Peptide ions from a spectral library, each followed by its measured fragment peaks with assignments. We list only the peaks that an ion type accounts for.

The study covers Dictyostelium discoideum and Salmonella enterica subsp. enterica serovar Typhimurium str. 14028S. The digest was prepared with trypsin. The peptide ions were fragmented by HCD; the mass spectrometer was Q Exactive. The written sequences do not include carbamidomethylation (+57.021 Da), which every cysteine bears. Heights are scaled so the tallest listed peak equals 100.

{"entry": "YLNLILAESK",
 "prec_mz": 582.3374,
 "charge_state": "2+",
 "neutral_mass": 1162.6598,
 "peaks": [[102.0549,12,"immonium E"],[129.1021,17,"y1-H2O"],[130.0860,10,"y1-NH3"],[136.0751,100,"immonium Y"],[147.1122,17,"y1"],[199.1794,16,"LI-CO internal"],[200.1389,13,"LN-CO internal"],[227.1744,10,"LI internal"],[228.1337,12,"LN internal"],[234.1445,13,"y2"],[249.1584,77,"a2"],[277.1540,13,"b2"],[321.6956,3,"y6-H2O^2"],[341.2171,15,"LNL internal"],[345.1763,6,"y3-H2O"],[363.1909,4,"y3"],[391.1947,19,"b3"],[434.2214,13,"y4"],[504.2762,3,"b4"],[547.3093,25,"y5"],[642.3788,3,"y6-H2O"],[660.3873,23,"y6"],[773.4686,11,"y7"],[870.4767,4,"y8-NH3"],[887.5164,38,"y8"]]}
Probability correct: 99%